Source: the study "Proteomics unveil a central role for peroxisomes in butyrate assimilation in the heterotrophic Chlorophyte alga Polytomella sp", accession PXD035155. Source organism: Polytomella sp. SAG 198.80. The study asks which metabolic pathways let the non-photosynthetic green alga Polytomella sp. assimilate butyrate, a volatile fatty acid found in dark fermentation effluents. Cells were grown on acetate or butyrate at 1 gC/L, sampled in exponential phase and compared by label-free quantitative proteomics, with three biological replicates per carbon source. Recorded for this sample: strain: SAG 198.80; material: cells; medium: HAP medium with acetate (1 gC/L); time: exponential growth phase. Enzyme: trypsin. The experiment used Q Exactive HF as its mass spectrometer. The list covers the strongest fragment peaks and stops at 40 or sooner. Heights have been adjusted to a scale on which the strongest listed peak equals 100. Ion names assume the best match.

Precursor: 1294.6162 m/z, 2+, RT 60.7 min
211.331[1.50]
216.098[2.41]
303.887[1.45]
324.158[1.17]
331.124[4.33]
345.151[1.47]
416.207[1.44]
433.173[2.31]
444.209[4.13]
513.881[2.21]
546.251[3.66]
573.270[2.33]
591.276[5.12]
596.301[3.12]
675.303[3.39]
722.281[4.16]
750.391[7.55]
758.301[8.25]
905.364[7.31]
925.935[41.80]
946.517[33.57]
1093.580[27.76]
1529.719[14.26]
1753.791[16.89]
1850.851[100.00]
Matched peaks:
b2: 216.098
b3: 331.124
b4: 444.209
b5-H2O: 573.270
b5: 591.276
y11-NH3²⁺: 596.301
y7: 750.391
y17²⁺: 925.935
y9: 946.517
y10: 1093.580
y17: 1850.851
Peptide matches:
* NTDLFFPPEFGDDFPVSLQTSSK [0.90]
Modified residues: none; Chemical formula: C119H170N26O39; Calculated monoisotopic mass: 2587.2118 Da; Explained intensity: 77%; Bond coverage: 8 of 22; Protein match: Clathrin heavy chain (PPAR00522_LOCUS12783, A0A7S0V4E8); Order not fixed by the main ion series: N1-T2, P7-D13, P15-V16, S17-K23